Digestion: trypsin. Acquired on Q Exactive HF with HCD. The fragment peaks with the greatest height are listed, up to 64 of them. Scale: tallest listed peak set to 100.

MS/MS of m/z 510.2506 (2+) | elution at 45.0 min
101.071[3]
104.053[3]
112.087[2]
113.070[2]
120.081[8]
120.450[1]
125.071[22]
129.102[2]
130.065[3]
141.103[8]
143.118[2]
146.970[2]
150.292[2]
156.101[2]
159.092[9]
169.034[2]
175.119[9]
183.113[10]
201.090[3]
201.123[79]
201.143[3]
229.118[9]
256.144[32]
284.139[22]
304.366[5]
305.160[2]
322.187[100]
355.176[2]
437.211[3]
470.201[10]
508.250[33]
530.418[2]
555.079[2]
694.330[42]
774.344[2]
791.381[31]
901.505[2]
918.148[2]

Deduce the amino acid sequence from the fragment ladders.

In neutral form, the 2+ precursor at m/z 510.2506 has a mass of 1018.487 Da.

y-ion series, C-terminus onward, starting at 19.018 (water plus a proton):
y1 175.119: +156.101 = R
y2 322.187: +147.068 = F
y3 437.211: +115.024 = D
y4 508.250: +71.039 = A
y5 694.330: +186.080 = W
y6 791.381: +97.051 = P
Going from the last y ion to the whole peptide (MH+): 228.11 = a gap consistent with D + L/I, or E + V, or M + P

These singly charged ions give only part of the sequence: [gap 228.11]PWADFR.

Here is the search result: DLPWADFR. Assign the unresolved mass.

DL accounts for the 228.11 gap (calc. 228.111).
The peptide's calculated mass is 1018.487 Da.

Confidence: 99%
Interpreted peaks: 175.119 y1, 322.187 y2, 437.211 y3, 508.250 y4, 694.330 y5, 791.381 y6, 229.118 b2, 305.160 y2-NH3, 201.123 a2, 256.144 internal PW-CO, 284.139 internal PW, 355.176 internal PWA, 470.201 internal PWAD, 112.087 imm(R-NH3), 120.081 imm(F), 159.092 imm(W)